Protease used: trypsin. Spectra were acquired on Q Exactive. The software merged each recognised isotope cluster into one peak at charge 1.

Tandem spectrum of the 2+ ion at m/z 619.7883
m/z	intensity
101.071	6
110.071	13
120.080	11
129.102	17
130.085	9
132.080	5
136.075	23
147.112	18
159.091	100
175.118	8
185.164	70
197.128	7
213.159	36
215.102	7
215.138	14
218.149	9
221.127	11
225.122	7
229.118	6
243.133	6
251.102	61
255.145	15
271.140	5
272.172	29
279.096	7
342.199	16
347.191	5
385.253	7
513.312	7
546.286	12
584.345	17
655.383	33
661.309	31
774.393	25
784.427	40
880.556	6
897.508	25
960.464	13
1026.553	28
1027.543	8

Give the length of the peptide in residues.
It has 10 residues.

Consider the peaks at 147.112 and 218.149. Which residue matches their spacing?
It works out to 71.037, which fits alanine (A) (residue mass 71.037).

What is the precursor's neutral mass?
1237.562 Da = 2 × (m/z − 1.00728).

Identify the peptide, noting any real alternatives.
{"DYWLDAQEAK": "99%"}

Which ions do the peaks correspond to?
m/z 159.091: Imm-W
m/z 251.102: a2
m/z 661.309: y6
m/z 774.393: y7
m/z 136.075: Imm-Y
m/z 147.112: y1
m/z 129.102: y1-H2O
m/z 960.464: y8
m/z 546.286: y5
m/z 130.085: y1-NH3
m/z 218.149: y2
m/z 279.096: b2
m/z 229.118: int. LD
m/z 101.071: Imm-Q
m/z 347.191: y3

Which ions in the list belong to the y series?
y1, y2, y3, y5, y6, y7 and y8.

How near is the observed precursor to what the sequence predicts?
Theoretical m/z = 619.7880, thus error = +0.4 ppm.